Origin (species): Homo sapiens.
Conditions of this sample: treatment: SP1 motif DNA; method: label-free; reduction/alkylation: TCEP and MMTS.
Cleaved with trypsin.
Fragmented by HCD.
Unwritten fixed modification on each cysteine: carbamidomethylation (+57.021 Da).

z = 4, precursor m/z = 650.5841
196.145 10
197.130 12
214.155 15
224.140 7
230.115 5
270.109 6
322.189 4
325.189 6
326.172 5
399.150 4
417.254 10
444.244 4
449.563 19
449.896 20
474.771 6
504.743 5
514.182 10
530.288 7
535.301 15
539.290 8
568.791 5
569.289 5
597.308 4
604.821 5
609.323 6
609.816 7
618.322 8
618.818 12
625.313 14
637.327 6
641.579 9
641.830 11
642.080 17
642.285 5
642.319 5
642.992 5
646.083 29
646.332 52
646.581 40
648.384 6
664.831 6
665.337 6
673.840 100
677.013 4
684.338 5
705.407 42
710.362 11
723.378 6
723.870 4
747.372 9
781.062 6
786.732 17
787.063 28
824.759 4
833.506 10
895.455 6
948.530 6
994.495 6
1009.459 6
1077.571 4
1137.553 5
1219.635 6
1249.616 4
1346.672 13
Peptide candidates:
1. QLTQTTHTDKVPGDEDKGINVFR, probability 99%
Elemental formula: C111H179N33O39 | Measured neutral mass: 2598.307 Da | Order not shown by the fragments: Q1-L2, T3-Q4, T8-K10, G13-D14, N20-V21, F22-R23
What each peak is: 197.130 (int(VP)), 214.155 (a2), 224.140 (b2-H2O), 230.115 (int(TQ)), 270.109 (int(PGD)), 322.189 (y2), 325.189 (b3-H2O), 326.172 (b3-NH3), 399.150 (int(PGDE)), 417.254 (y7^2+), 444.244 (int(LTQT)), 449.563 (y12^3+), 449.896 (y12^3+ iso1), 474.771 (y8^2+), 504.743 (b9-H2O^2+), 514.182 (int(PGDED)), 530.288 (y9-H2O^2+), 535.301 (y4), 539.290 (y9^2+), 568.791 (b10-H2O^2+), 569.289 (b10-H2O^2+ iso1), 597.308 (y16^3+), 618.322 (b11-H2O^2+), 618.818 (b11-NH3^2+), 625.313 (y11^2+), 642.992 (y17^3+), 646.083 (prec-H2O^4+), 646.332 (prec-NH3^4+), 646.581 (prec-NH3^4+ iso1), 648.384 (y5), 664.831 (y12-H2O^2+), 665.337 (y12-H2O^2+ iso1), 673.840 (y12^2+), 705.407 (y6), 710.362 (y19^3+), 723.378 (y13^2+), 786.732 (y21^3+), 787.063 (y21^3+ iso1), 833.506 (y7), 895.455 (y16^2+), 948.530 (y8), 1009.459 (b9-NH3), 1077.571 (y9), 1137.553 (b10-NH3), 1249.616 (y11), 1346.672 (y12)